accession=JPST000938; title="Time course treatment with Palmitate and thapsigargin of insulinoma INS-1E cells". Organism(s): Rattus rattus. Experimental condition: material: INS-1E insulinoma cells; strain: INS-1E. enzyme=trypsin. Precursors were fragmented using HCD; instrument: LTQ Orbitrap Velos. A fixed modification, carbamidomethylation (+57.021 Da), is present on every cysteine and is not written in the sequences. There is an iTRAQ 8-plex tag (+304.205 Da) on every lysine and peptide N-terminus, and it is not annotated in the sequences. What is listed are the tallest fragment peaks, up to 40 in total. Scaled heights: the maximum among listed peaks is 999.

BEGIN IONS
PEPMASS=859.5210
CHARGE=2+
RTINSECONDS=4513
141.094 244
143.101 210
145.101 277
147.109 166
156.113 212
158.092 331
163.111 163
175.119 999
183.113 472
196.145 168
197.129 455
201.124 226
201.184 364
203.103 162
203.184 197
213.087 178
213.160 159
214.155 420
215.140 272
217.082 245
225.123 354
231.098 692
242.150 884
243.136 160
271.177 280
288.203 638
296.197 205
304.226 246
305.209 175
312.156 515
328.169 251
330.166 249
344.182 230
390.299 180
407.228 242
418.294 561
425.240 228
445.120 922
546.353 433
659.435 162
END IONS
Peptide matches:
  IQIVTEIISEIR (probable, 90%)
Elemental formula: C70[13C]7H136N19[15N]O23
Explained intensity: 35%
Bond coverage: 5 of 11
Order not shown by the fragments: V4-E10
Peak assignments: 175.119 is y1, 288.203 is y2, 418.294 is b1, 546.353 is b2, 659.435 is b3, 158.092 is y1-NH3, 271.177 is y2-NH3, 390.299 is a1, 312.156 is VTE-H2O internal, 330.166 is VTE internal, 344.182 is TEI internal, 305.209 is cleaved tag